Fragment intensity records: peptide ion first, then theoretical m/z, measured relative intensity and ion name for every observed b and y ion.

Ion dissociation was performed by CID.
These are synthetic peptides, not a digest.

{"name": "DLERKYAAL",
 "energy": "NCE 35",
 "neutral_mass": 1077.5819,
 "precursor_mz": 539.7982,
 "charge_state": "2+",
 "mz": [203.139, 229.118, 274.176, 283.171, 321.682, 358.161, 361.221, 403.214, 425.743, 437.239, 438.732, 474.251, 482.285, 514.262, 565.334, 642.357, 721.436, 805.420, 850.478, 876.457, 947.495, 963.562],
 "intensity": [10, 13, 3, 1, 1, 3, 16, 12, 15, 2, 25, 35, 100, 8, 4, 20, 14, 16, 8, 21, 4, 1],
 "label": ["y2", "b2", "y3", "y5++", "b5++", "b3", "y6++", "b6++", "y7++", "y4", "b7++", "b8++", "y8++", "b4", "y5", "b5", "y6", "b6", "y7", "b7", "b8", "y8"]}

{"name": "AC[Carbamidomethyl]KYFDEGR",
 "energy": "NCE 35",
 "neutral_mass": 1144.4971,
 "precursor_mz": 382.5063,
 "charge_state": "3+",
 "mz": [116.574, 175.119, 181.095, 232.075, 232.140, 238.609, 262.120, 312.143, 335.655, 360.170, 361.183, 393.168, 393.674, 457.689, 457.722, 476.210, 486.200, 523.233, 537.737, 623.278, 670.302, 785.329, 786.342],
 "intensity": [1, 3, 1, 36, 36, 4, 1, 6, 7, 3, 42, 14, 14, 85, 85, 41, 2, 7, 100, 5, 3, 2, 5],
 "label": ["y2++", "y1", "y3++", "b2", "y2", "y4++", "b4++", "y5++", "b5++", "b3", "y3", "b6++", "y6++", "b7++", "y7++", "y4", "b8++", "b4", "y8++", "y5", "b5", "b6", "y6"]}

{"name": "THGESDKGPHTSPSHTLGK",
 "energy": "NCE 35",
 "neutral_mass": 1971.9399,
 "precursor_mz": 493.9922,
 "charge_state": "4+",
 "mz": [147.113, 159.113, 204.134, 213.093, 239.114, 252.449, 276.152, 278.166, 296.135, 317.218, 349.493, 355.521, 370.208, 378.170, 383.176, 387.872, 406.879, 412.186, 413.725, 418.266, 425.178, 444.537, 449.577, 455.207, 464.248, 473.548, 487.920, 516.930, 519.234, 523.736, 532.778, 552.917, 555.325, 574.260, 578.952, 581.304, 609.619, 609.815, 617.776, 624.638, 627.237, 642.357, 666.302, 673.862, 709.818, 731.376, 739.410, 755.332, 774.892, 778.348, 812.353, 826.442, 828.872, 909.406, 927.489, 1218.623],
 "intensity": [1, 1, 3, 1, 34, 1, 1, 4, 4, 2, 4, 2, 17, 2, 7, 4, 25, 9, 4, 15, 6, 14, 100, 8, 24, 17, 7, 7, 4, 11, 4, 5, 3, 7, 96, 1, 25, 25, 10, 2, 52, 3, 1, 4, 5, 1, 17, 7, 2, 1, 1, 4, 1, 1, 2, 1],
 "label": ["y1", "y3++", "y2", "b4++", "b2", "b7+++", "y8+++", "y5++", "b3", "y3", "b10+++", "y10+++", "y7++", "b7++", "b11+++", "y11+++", "y12+++", "b12+++", "y8++", "y4", "b4", "b13+++", "y13+++", "b9++", "y9++", "b14+++", "y14+++", "y15+++", "b15+++", "b10++", "y10++", "b16+++", "y5", "b11++", "y17+++", "y11++", "b18+++", "y12++", "b12++", "y18+++", "b6", "y6", "b13++", "y13++", "b14++", "y14++", "y7", "b7", "y15++", "b15++", "b8", "y8", "b16++", "b9", "y9", "y12"]}